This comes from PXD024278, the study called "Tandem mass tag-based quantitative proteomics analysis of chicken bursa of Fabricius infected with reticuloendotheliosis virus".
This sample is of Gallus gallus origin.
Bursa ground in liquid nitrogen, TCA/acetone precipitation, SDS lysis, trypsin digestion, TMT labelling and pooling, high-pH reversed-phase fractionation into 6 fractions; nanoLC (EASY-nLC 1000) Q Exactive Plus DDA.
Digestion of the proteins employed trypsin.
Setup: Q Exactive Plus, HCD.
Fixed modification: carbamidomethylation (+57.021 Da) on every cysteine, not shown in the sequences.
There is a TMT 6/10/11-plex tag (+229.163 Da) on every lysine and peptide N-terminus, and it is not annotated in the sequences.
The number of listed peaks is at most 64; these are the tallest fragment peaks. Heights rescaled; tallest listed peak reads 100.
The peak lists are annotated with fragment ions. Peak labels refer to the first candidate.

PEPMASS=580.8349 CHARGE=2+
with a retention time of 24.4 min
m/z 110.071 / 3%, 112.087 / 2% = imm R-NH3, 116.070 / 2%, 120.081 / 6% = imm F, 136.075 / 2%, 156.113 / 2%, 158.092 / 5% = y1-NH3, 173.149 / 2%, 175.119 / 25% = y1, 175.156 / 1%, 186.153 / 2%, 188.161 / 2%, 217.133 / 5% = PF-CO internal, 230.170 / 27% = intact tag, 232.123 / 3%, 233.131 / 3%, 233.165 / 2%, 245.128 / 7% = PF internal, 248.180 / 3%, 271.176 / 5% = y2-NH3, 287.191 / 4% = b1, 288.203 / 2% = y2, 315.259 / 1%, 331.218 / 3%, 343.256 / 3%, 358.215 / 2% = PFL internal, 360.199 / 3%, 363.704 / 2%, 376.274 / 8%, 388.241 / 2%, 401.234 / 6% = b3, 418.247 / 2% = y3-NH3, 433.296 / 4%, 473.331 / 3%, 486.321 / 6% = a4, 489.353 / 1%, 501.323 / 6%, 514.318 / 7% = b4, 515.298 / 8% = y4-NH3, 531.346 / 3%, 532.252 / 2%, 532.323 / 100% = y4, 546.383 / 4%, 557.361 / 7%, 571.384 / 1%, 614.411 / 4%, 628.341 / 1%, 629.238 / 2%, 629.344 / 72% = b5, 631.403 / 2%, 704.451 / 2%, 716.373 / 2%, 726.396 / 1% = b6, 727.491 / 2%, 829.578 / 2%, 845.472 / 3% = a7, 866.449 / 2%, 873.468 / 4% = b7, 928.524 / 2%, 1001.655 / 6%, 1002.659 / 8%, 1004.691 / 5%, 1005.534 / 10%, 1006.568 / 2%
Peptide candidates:
1) GGGIDPFLR (99%)
Mods: only the fixed ones; Formula: C50[13C]4H86N13[15N]O14; Theoretical neutral mass: 1159.6552 Da; Mass error: -0.0 ppm; Matched intensity: 70%; Protein match: Eosinophil peroxidase (EPX, A0A8V1AP82); Observed mass: 1159.655 Da; Order not shown by the fragments: none
Probably mixed in: TGLIIGK, charge 2, m/z 580.39; its peaks: y1 376.274, b2 388.241, y2 433.296, b3 501.323, y3 546.383, b4 614.411, b5 727.491